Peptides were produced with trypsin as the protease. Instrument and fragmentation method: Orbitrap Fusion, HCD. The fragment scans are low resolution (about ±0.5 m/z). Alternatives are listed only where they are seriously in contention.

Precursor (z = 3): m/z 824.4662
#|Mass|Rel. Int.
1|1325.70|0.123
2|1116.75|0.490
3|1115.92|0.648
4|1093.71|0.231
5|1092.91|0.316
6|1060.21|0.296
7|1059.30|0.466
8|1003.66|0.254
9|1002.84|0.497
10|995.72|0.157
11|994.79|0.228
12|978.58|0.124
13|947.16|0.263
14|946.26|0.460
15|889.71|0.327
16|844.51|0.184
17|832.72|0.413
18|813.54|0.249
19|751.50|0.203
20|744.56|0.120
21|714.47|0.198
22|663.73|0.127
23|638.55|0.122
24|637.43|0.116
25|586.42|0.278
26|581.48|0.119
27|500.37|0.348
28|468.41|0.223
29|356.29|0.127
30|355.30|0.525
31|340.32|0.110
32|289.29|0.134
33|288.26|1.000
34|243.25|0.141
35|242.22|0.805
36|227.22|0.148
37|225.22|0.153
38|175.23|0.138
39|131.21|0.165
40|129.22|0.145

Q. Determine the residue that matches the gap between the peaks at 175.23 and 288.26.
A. Here the gap is 113.03, a match for leucine or isoleucine (L/I) with its residue mass of 113.08.

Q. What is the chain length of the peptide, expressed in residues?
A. It contains 21 residues.

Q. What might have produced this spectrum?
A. LQLLLLNPLKEMSNINHPDIR (very strong)

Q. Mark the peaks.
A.
* 288.26 = y2
* 242.22 = b2
* 1115.92 = y19²⁺
* 355.30 = b3
* 1002.84 = y17²⁺
* 1059.30 = y18²⁺
* 946.26 = y16²⁺
* 832.72 = y14²⁺
* 500.37 = y4
* 889.71 = y15²⁺
* 1092.91 = b19²⁺
* 468.41 = b4
* 751.50 = y6
* 225.22 = b2-NH3
* 175.23 = y1
* 663.73 = y11²⁺
* 356.29 = b3 iso1
* 978.58 = y8
* 1325.70 = y11
* 638.55 = b11²⁺
* 581.48 = b5
* 637.43 = y5

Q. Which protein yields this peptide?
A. Protein MON2 homolog (MON2, Q7Z3U7), residues 861 to 881.

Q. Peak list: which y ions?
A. y1, y2, y4, y5, y6, y8, y11, y14, y15, y16, y17, y18 and y19.